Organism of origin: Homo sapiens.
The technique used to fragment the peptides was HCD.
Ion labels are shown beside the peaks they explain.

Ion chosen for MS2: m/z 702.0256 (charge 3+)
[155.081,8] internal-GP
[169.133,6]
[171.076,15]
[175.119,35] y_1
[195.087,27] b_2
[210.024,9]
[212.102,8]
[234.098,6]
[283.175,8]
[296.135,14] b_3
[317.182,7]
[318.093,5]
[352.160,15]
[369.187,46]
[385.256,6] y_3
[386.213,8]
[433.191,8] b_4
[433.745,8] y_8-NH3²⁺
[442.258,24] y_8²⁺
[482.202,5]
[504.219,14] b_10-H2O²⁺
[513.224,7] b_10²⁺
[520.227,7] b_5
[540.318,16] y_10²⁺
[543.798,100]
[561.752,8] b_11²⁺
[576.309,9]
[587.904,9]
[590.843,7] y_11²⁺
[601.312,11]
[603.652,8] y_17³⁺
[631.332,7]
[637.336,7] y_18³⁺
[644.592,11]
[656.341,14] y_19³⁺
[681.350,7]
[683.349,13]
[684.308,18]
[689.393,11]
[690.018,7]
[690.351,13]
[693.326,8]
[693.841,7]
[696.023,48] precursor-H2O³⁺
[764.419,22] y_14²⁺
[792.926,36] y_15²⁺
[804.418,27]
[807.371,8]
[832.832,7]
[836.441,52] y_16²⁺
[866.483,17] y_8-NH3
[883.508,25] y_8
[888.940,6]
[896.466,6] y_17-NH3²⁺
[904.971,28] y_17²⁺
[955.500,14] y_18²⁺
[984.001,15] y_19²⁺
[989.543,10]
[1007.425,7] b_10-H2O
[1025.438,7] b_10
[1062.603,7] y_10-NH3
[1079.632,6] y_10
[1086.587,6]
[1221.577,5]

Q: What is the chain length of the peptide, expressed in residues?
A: The peptide is 20 residues long.

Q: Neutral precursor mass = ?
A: Subtract 1.00728 from the m/z and multiply the result by 3: 2103.055 Da.

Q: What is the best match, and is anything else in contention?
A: HGTHSGPSYTPVPGSTRPIR
Certainty: 0.99